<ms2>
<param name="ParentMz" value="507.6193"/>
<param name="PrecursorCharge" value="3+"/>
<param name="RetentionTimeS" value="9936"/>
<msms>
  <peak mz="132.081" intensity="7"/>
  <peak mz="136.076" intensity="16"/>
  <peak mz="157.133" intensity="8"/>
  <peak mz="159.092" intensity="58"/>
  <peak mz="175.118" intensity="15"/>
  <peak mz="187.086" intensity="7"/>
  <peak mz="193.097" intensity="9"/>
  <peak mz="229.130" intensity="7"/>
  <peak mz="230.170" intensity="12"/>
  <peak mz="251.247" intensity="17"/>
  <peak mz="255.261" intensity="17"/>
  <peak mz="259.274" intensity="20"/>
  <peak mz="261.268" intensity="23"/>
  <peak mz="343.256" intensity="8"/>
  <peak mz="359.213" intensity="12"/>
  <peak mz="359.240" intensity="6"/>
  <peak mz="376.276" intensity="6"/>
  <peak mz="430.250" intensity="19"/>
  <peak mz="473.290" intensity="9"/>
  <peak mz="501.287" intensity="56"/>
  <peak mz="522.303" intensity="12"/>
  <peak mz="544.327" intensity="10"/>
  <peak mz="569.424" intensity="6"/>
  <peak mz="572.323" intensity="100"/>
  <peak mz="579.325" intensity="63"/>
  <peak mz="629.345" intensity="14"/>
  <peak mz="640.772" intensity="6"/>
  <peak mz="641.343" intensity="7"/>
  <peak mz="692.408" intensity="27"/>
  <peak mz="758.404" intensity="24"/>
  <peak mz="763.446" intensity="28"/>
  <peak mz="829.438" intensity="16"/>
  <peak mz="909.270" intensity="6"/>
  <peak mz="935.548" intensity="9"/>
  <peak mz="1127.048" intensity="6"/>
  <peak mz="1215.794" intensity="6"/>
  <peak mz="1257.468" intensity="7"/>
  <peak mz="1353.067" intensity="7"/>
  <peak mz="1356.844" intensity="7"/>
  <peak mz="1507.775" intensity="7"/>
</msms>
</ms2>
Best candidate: (tmt)-EAAAWALGYIAR
Match probability: 0.99
Close rivals: none close
Mods: a TMT 6/10/11-plex tag on the N-terminus | Matched intensity: 70% | Bond coverage: 10 of 11 | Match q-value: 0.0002 | Organism: Mytilus galloprovincialis | Residues whose order the peaks leave open: I10-A11
Assignments: 136.08 -> imm(Y) | 159.09 -> imm(W) | 175.12 -> y1 | 229.13 -> y2-17 | 230.17 -> intact tag | 359.21 -> b1 | 359.24 -> y3 | 430.25 -> b2 | 473.29 -> a3 | 501.29 -> b3 | 522.30 -> y4 | 544.33 -> a4 | 572.32 -> b4 | 579.33 -> y5 | 692.41 -> y6 | 758.40 -> b5 | 763.45 -> y7 | 829.44 -> b6

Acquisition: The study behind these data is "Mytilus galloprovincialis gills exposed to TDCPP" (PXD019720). Origin (species): Mytilus galloprovincialis. Recorded for this sample: run type: fraction series; material: gills; mixed conditions: control, solvent control (acetone) and TDCPP 10 µg/L at 7 and 28 days; extract: high pH reversed-phase peptide fraction; fraction: fraction 7. Enzymatic digestion was performed using trypsin. MS/MS acquired on LTQ Orbitrap Elite.